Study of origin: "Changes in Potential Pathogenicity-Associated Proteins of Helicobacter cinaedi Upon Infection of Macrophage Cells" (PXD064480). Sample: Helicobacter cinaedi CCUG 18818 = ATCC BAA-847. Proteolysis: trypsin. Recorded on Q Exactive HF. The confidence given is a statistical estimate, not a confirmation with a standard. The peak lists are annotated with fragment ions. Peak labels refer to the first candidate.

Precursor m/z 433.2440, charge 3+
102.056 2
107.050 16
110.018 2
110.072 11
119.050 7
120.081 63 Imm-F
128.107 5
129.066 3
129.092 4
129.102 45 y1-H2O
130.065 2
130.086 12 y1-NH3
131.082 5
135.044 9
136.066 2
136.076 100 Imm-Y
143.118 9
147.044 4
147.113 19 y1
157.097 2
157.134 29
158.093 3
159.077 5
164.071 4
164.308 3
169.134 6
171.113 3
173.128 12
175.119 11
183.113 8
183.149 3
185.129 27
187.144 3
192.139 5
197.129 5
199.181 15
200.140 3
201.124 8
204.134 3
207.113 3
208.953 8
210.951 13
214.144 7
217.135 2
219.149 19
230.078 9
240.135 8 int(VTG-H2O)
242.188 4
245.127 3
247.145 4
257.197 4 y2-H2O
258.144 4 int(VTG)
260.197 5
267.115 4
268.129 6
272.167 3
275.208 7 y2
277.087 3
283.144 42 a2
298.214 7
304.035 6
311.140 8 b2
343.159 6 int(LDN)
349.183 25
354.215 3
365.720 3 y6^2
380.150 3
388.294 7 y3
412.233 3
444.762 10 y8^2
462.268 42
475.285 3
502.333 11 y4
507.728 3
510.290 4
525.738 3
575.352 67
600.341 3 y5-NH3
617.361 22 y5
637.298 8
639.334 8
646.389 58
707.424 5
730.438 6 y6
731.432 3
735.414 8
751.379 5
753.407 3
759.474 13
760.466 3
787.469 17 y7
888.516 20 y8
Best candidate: YFVTGLDNLKK, probability 0.99
PTMs: none
Formula: C61H96N14O17
Calculated mass: 1296.7078 Da
Mass error: +1.8 ppm
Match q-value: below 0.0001
From protein: Large ribosomal subunit protein uL10 (rplJ, A0AAI8MNP3)
Residues: 145-155
Protein's organism: Helicobacter cinaedi
Neutral mass: 1296.710 Da
Stretches of unproven order: Y1-F2